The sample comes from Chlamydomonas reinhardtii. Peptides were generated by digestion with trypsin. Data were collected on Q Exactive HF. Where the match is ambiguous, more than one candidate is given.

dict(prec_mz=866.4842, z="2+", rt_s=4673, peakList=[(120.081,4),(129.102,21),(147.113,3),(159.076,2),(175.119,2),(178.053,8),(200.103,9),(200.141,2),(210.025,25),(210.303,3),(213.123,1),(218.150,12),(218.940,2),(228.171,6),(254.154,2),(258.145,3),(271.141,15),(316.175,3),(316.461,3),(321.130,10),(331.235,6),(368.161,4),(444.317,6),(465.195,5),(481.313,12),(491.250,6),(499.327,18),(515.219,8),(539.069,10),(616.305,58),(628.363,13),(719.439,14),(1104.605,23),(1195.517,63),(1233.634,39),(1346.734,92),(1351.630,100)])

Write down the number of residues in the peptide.
15 residues in total.

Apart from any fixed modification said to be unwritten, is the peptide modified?
Modifications to report: none.

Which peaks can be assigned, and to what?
{"120.081": "immonium F", "129.102": "y1-H2O", "147.113": "y1", "159.076": "b2", "200.141": "y2-H2O", "218.150": "y2", "228.171": "VK internal", "258.145": "b3", "331.235": "y3", "444.317": "y4", "481.313": "b5-H2O", "499.327": "b5", "628.363": "b6", "719.439": "y6", "1104.605": "y9", "1233.634": "y10", "1346.734": "y11"}

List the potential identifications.
SAVKLEQEQQFLIAK [0.99]